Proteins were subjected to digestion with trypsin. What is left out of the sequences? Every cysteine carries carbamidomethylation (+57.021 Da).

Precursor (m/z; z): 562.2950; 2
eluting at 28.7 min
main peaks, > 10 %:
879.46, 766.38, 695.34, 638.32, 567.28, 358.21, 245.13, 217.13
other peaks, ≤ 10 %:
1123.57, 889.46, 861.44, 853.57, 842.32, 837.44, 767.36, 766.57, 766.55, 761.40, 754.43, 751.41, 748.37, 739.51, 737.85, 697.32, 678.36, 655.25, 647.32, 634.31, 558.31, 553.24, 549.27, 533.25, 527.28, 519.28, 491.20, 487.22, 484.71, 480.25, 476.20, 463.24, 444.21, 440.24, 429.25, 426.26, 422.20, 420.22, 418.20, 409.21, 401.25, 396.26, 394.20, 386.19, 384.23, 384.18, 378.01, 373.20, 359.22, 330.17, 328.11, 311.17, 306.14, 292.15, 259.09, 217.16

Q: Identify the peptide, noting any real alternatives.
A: MIIAGASAYAR
Posterior probability: 99%

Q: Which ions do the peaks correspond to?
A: 409.21: y3, 480.25: y4, 567.28: y5, 638.32: y6, 695.34: y7, 766.38: y8, 879.46: y9, 245.13: b2, 358.21: b3, 429.25: b4, 549.27: y5-H2O, 748.37: y8-H2O, 861.44: y9-H2O, 217.13: a2, 401.25: a4

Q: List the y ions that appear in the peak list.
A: y3, y4, y5, y6, y7, y8 and y9.

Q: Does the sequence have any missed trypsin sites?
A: Count: 0.

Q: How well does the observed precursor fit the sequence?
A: The calculated m/z equals 562.3001; accordingly, the error equals -9.0 ppm.

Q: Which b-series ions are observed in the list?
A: b2, b3 and b4.